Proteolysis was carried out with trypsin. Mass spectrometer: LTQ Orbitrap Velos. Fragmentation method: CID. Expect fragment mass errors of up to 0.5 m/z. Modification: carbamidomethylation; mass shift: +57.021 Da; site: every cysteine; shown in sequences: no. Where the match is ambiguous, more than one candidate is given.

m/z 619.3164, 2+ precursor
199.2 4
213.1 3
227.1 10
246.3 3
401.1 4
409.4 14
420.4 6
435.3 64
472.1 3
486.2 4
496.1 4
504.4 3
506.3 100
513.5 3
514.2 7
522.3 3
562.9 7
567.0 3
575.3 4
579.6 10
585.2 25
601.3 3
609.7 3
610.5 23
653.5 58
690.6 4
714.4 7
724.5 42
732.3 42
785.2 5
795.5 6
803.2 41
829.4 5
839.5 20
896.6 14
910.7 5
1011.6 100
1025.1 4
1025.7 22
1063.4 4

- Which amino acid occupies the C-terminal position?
  R (arginine).

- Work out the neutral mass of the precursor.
  1236.618 Da, found by subtracting 1.00728 from the m/z and multiplying the difference by 2.

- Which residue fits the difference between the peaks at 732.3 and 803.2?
  Peak-to-peak difference 70.9; matches alanine (A), residue mass 71.0.

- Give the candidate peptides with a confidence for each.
  VLDDAAFAPYR
Match confidence: 99%

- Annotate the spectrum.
  b2	213.1
y3	435.3
y4	506.3
y9(2+)	513.5
b5	514.2
b6	585.2
precursor-18(2+)	610.5
y5	653.5
b7-18	714.4
y6	724.5
b7	732.3
y7	795.5
b8	803.2
y8	910.7
y9	1025.7
b10	1063.4

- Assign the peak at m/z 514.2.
  m/z 514.2, ion b5, the first 5 residues (VLDDA), charge 1+.

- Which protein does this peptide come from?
  pectinesterase (BN1723_002582, A0A0G4LBT2), residues 188 to 198; it is shared, with other genes numbering 1.

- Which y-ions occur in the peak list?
  y3, y4, y5, y6, y7, y8 and y9.

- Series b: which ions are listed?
  b2, b5, b6, b7, b8 and b10.